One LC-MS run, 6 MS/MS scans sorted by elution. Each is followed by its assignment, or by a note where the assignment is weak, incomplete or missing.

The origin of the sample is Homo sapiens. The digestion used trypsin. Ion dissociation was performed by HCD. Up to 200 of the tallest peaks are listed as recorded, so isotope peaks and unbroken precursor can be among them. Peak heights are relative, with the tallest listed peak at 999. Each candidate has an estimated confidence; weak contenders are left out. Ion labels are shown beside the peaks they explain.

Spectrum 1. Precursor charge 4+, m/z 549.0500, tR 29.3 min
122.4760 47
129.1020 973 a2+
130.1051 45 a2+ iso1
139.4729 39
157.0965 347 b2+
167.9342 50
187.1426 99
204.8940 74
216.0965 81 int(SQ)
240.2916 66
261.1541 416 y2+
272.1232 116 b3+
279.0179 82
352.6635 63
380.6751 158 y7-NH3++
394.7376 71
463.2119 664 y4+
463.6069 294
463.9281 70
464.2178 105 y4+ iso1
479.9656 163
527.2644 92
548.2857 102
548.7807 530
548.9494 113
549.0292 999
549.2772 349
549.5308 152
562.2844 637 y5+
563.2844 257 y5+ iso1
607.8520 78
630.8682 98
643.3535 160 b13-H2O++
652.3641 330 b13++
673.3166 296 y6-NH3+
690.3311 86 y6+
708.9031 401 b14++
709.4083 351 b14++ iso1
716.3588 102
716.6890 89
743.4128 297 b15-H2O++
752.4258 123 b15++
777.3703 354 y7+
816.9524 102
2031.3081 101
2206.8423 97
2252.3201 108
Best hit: GVDASKKTSKTVTISQVSDNK
Posterior probability: 90%
Not ruled out: none
Theoretical neutral mass: 2192.1648 Da | Source protein: SH3 domain-containing kinase-binding protein 1 (SH3KBP1, Q96B97) | Position in protein: 526-546 | Protein's organism: Homo sapiens | Neutral mass: 2192.171 Da

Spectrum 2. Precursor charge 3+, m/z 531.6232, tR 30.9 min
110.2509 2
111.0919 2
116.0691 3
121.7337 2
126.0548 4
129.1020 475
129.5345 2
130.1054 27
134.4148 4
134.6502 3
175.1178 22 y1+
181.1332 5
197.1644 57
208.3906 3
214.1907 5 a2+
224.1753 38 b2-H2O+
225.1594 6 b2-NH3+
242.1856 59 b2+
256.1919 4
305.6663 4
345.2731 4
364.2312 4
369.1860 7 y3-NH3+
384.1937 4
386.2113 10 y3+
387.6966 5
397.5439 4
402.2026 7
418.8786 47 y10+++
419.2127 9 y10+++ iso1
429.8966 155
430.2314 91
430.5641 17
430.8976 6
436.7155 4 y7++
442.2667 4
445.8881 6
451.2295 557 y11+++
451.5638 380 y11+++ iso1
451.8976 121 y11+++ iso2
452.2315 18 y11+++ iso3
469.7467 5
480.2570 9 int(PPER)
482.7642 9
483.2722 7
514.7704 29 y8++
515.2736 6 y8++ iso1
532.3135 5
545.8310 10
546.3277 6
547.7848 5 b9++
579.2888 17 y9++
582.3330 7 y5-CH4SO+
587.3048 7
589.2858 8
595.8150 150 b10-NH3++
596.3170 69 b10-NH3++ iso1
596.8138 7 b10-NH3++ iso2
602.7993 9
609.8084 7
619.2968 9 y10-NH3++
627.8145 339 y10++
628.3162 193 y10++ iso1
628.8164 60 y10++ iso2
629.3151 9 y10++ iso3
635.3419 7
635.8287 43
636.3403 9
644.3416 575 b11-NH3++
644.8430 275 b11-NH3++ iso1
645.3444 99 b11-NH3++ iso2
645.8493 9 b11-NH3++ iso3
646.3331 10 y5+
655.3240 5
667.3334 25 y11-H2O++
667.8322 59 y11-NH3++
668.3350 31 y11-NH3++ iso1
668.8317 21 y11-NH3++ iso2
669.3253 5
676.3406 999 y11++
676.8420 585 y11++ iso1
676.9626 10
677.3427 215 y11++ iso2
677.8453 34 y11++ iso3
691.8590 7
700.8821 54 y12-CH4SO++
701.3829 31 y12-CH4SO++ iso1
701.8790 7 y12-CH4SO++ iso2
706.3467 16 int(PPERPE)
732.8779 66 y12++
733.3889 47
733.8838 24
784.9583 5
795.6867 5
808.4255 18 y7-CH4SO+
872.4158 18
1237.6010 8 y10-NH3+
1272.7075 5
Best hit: KIPPERPEM(ox)LPNR
Posterior probability: 99%
Not ruled out: none
Theoretical neutral mass: 1591.8504 Da | Source protein: SH3 domain-containing kinase-binding protein 1 (SH3KBP1, Q96B97) | Position in protein: 363-375 | Protein's organism: Homo sapiens | Neutral mass: 1591.848 Da

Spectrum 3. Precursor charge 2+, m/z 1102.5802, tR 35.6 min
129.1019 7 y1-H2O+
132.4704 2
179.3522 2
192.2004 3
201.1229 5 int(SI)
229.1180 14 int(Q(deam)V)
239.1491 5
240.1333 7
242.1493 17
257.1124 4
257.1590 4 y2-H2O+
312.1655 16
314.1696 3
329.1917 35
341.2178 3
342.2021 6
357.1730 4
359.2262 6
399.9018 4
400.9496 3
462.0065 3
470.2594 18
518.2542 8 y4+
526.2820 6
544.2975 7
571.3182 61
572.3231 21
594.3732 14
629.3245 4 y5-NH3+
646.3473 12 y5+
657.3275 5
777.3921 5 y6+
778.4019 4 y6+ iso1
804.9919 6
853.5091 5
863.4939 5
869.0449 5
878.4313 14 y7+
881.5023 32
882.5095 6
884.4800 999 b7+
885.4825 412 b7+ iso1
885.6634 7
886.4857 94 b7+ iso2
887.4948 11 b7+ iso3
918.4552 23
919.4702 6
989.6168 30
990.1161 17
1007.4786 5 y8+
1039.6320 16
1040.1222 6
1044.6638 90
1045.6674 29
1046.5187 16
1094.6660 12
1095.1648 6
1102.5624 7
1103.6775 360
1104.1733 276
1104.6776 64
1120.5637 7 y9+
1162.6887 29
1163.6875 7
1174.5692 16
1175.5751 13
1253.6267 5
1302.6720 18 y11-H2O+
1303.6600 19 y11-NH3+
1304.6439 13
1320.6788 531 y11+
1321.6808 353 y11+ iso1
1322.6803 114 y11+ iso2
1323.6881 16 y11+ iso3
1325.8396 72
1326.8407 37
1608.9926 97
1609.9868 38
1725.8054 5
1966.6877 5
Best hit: TQ(deam)VRELRSIIETMKDQQK
Posterior probability: 45%
Not ruled out: TQVRELRSIIETMKDQQK picked at isotope +1 (15%); something unlisted (40%)
Neutral mass: 2203.146 Da

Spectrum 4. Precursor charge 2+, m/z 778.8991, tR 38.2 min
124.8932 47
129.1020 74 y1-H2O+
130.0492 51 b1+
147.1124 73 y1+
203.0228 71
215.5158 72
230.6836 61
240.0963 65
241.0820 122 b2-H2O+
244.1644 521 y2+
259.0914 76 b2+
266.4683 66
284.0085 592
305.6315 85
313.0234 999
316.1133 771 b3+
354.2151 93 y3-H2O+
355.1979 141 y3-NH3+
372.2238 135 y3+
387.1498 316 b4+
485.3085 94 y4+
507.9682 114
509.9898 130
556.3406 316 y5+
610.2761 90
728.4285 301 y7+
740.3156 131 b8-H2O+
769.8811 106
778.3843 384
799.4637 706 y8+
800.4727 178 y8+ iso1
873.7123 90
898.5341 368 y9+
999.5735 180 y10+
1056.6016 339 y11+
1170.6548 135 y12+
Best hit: (ac)-SEGANGTVATAAIQPK
Posterior probability: 99%
Not ruled out: none
Theoretical neutral mass: 1555.7842 Da | Source protein: SH3 domain-containing kinase-binding protein 1 (SH3KBP1, Q96B97) | Position in protein: 193-208 | Protein's organism: Homo sapiens | Neutral mass: 1555.784 Da

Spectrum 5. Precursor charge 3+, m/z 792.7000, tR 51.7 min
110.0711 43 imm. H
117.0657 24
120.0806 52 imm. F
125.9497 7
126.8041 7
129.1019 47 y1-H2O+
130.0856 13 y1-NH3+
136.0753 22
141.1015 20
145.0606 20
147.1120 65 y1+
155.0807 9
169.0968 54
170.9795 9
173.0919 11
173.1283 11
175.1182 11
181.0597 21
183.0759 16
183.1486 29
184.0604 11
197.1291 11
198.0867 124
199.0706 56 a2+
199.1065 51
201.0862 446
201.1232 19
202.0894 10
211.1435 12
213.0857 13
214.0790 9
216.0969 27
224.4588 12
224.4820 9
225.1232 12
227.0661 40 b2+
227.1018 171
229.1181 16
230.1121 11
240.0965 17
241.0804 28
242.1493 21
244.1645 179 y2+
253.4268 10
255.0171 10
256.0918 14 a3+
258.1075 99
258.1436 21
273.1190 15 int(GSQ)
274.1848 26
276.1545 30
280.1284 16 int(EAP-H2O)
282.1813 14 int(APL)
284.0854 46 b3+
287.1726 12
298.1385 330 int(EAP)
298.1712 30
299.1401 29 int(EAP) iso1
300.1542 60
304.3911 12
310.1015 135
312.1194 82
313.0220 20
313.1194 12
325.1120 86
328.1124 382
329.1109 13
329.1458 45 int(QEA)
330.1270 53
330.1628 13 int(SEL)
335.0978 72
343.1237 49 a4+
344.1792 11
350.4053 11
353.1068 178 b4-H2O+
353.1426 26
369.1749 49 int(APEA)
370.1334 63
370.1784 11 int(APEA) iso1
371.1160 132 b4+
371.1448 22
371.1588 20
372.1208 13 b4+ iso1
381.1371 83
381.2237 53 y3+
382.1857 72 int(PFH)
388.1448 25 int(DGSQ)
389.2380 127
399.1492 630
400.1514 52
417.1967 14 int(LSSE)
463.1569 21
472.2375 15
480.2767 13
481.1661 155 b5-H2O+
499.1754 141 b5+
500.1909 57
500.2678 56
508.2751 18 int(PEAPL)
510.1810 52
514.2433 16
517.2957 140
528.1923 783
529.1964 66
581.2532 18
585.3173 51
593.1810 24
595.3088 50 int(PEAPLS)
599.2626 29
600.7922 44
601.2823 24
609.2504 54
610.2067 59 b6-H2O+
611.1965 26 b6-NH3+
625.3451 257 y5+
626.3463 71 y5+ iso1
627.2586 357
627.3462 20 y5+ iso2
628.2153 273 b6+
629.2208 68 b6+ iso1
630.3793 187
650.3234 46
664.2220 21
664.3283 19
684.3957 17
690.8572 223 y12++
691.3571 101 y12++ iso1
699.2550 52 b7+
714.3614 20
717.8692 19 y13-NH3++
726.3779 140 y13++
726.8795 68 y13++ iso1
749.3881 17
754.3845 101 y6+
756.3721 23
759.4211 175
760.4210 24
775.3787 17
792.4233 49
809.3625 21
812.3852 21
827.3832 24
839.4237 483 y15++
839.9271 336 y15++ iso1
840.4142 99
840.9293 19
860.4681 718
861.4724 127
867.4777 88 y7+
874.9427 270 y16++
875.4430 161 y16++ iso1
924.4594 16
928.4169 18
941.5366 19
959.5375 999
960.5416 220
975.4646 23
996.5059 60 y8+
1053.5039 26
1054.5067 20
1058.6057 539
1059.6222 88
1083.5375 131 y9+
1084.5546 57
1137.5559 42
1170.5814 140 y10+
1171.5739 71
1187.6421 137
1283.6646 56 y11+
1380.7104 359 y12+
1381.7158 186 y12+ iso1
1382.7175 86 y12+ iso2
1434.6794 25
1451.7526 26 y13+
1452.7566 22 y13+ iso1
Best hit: (pyro)-QDGSQEAPEAPLSSELEPFHPK
Posterior probability: 99%
Not ruled out: none
Theoretical neutral mass: 2375.0917 Da | Source protein: Mediator of DNA damage checkpoint protein 1 (MDC1, Q14676) | Position in protein: 1083-1104 | Protein's organism: Homo sapiens | Neutral mass: 2375.078 Da

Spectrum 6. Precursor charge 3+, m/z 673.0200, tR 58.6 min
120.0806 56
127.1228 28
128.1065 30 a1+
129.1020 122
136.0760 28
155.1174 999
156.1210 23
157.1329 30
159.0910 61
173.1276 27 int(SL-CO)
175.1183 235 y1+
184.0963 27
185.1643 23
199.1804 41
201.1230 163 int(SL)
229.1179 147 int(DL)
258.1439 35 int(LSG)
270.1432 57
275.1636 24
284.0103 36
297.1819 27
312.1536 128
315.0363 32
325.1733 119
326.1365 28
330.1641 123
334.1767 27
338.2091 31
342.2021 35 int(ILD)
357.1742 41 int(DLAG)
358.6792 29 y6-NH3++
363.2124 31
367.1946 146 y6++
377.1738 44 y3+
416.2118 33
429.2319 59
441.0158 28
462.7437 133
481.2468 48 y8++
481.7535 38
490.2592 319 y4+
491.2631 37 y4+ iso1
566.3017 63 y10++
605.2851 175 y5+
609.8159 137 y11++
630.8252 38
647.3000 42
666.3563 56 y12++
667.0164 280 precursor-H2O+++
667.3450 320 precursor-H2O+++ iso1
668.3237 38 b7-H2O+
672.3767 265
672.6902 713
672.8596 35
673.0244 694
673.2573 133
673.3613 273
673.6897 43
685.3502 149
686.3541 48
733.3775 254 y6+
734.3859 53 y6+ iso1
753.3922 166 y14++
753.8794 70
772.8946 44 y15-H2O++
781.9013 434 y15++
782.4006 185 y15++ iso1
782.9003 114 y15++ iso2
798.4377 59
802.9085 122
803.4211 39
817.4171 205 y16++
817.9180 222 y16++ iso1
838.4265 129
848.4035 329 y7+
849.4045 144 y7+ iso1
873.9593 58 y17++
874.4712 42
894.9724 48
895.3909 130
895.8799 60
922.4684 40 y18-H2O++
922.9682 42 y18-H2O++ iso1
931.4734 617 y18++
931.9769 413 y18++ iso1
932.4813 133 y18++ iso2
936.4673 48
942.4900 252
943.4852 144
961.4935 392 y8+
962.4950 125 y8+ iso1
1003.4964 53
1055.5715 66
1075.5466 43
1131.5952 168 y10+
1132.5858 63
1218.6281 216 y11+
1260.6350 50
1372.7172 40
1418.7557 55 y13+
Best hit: (ac)-IDLAGSSLSGILDKDLSDR
Posterior probability: 99%
Not ruled out: none
Theoretical neutral mass: 2016.0375 Da | Source protein: SH3 domain-containing kinase-binding protein 1 (SH3KBP1, Q96B97) | Position in protein: 439-457 | Protein's organism: Homo sapiens | Neutral mass: 2016.038 Da